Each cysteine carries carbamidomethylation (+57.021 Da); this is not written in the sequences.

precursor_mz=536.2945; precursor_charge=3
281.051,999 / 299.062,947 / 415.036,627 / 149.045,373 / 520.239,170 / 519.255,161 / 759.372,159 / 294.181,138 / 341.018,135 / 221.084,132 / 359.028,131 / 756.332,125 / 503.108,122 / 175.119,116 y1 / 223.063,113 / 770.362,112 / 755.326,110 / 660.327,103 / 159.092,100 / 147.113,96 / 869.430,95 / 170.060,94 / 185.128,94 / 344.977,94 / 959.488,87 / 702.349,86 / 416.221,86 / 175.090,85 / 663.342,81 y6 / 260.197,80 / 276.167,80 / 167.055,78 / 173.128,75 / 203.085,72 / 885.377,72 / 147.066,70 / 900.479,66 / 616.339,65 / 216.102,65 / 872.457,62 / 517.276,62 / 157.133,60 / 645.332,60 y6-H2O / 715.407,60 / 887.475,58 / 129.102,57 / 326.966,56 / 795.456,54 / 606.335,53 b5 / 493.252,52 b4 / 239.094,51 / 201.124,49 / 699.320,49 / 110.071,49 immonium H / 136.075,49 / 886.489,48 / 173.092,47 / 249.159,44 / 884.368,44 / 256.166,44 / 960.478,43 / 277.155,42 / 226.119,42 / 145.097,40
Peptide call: IHNQIPQITSDGKR [very likely, 90%]
Chemical formula: C68H115N23O22
Precursor error: +1.8 ppm
Matched intensity: 5%
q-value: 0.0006
Taxon: Bos taurus
Precursor neutral mass: 1605.862 Da

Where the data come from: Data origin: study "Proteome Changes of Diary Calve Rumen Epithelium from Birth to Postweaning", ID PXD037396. The material is from Bos taurus. Conditions of this sample: strain: Holstein; material: rumen epithelium. For digestion, trypsin was used. Fragmentation by HCD; spectra measured on Q Exactive HF.